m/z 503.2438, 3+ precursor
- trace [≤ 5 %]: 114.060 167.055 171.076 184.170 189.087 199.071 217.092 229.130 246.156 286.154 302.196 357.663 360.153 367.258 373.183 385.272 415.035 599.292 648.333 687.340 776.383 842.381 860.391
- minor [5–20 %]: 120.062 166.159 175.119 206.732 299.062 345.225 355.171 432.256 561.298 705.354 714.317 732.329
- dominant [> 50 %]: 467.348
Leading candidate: ESRPFDAGSESVAR
Confidence: 0.99
Elemental formula: C62H98N20O24 | Error: +2.2 ppm | Explained intensity: 40% | Cleavages seen: 9 of 13 | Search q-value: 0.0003 | Protein: CRISPR system Cmr subunit Cmr3 (cmr3, Q8U1S7) | Location: 16-29 | Species: Pyrococcus furiosus | Residues whose order the peaks leave open: E1-R3, P4-D6
Marked peaks: y4 (432.256), b6 (732.329), b6-H2O (714.317), y1 (175.119), y5 (561.298), b3-H2O (355.171), y7 (705.354), y3 (345.225), y2 (246.156), y6 (648.333), a2 (189.087), b3 (373.183), b5-H2O (599.292), internal PFD (360.153), b8 (860.391), y8 (776.383), y7-H2O (687.340), b2-H2O (199.071), y2-NH3 (229.130), b6-H2O 2+ (357.663), b8-H2O (842.381)

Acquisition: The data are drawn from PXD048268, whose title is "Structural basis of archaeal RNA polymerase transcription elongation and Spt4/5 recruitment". The sample comes from Pyrococcus furiosus. Protein cleavage by trypsin. For these measurements the instrument was Q Exactive HF.